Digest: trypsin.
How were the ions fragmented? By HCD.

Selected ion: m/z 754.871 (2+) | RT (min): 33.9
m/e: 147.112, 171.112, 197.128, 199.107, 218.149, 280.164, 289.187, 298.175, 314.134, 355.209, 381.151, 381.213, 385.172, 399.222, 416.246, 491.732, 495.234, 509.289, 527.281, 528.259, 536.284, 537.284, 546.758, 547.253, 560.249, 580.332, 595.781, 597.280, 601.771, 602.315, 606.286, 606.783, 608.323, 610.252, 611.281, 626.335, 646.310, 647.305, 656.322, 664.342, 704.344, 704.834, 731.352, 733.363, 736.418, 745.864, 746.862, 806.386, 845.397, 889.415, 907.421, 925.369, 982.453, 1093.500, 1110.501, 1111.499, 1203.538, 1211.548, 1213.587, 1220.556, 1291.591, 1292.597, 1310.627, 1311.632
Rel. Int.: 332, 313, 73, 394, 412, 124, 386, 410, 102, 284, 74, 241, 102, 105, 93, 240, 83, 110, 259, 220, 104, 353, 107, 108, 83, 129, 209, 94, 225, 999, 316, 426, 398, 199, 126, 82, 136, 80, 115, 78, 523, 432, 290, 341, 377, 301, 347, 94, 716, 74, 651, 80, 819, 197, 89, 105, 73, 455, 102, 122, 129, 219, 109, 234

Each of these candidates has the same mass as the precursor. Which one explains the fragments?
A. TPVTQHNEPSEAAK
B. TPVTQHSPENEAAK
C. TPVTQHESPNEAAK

Answer: A (TPVTQHNEPSEAAK). b and y ions matched: 21 for A, 19 for B and 19 for C.

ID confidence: 0.99
Matched peaks:
602.315 y6
982.453 y9
845.397 y8
907.421 b8
704.344 y13²⁺
1211.548 y11
606.783 y11²⁺+i
218.149 y2
298.175 b3
199.107 b2
289.187 y3
147.112 y1
606.286 y11²⁺
171.112 a2
745.864 p-H2O²⁺
731.352 y7
527.281 b5
381.213 b4-H2O
491.732 y9²⁺
601.771 b11-H2O²⁺
1093.500 y10-NH3
1291.591 b12
280.164 b3-H2O
1220.556 b11
1310.627 y12
547.253 y10-NH3²⁺
546.758 y10-H2O²⁺
1111.499 y10+i
399.222 b4
385.172 int. PSEA
314.134 int. EPS
597.280 y11-H2O²⁺
1110.501 y10
647.305 b6-NH3
664.342 b6
381.151 int. HNE
889.415 b8-H2O
1203.538 b11-NH3
197.128 int. PV